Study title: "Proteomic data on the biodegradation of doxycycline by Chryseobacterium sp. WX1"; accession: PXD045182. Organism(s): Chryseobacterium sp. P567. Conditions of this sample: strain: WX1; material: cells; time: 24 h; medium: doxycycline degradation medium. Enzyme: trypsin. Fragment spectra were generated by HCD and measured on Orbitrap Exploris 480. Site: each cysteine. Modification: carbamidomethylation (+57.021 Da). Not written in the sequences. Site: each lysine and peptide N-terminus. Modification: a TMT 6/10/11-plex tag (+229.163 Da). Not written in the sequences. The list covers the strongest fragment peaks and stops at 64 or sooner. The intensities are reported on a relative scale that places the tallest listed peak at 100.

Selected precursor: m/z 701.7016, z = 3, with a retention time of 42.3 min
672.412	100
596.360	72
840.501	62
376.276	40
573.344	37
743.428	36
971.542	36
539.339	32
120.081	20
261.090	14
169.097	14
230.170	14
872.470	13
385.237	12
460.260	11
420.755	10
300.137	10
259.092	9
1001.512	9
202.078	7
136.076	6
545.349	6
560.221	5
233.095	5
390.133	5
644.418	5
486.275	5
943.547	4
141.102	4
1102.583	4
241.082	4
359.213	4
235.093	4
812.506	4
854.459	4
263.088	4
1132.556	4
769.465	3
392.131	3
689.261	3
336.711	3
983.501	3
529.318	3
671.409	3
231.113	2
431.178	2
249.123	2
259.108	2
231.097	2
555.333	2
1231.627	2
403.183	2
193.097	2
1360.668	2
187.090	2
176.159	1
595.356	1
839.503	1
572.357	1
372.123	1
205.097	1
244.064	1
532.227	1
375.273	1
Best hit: ETIVPAMMEEFGYK, 0.99
Mods: only the fixed ones | Formula: C90[13C]8H153N17[15N]2O27S2 | Mass error: -0.2 ppm | Explained intensity: 91% | Bonds covered: 13 of 13 | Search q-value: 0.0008 | Precursor neutral mass: 2102.083 Da | Residues whose order the peaks leave open: none
Annotated peaks: 120.081 [imm(F)], 136.076 [imm(Y)], 141.102 [internal-PA-CO], 169.097 [internal-PA], 205.097 [internal-FG], 230.170 [tag ion], 231.097 [internal-EE-CO], 233.095 [internal-ME-CO], 235.093 [internal-MM-CO], 241.082 [internal-EE-H2O], 259.092 [internal-EE], 261.090 [internal-ME], 263.088 [internal-MM], 300.137 [internal-PAM], 359.213 [b1], 372.123 [internal-MEE-H2O], 376.276 [y1], 390.133 [internal-MEE], 392.131 [internal-MME], 431.178 [internal-PAMM], 460.260 [b2], 539.339 [y2], 545.349 [a3], 555.333 [b3-H2O], 560.221 [internal-PAMME], 573.344 [b3], 596.360 [y3], 644.418 [a4], 672.412 [b4], 689.261 [internal-PAMMEE], 743.428 [y4], 769.465 [b5], 812.506 [a6], 840.501 [b6], 854.459 [y5-H2O], 872.470 [y5], 943.547 [a7], 971.542 [b7], 983.501 [y6-H2O], 1001.512 [y6], 1102.583 [b8], 1132.556 [y7], 1231.627 [b9], 1360.668 [b10]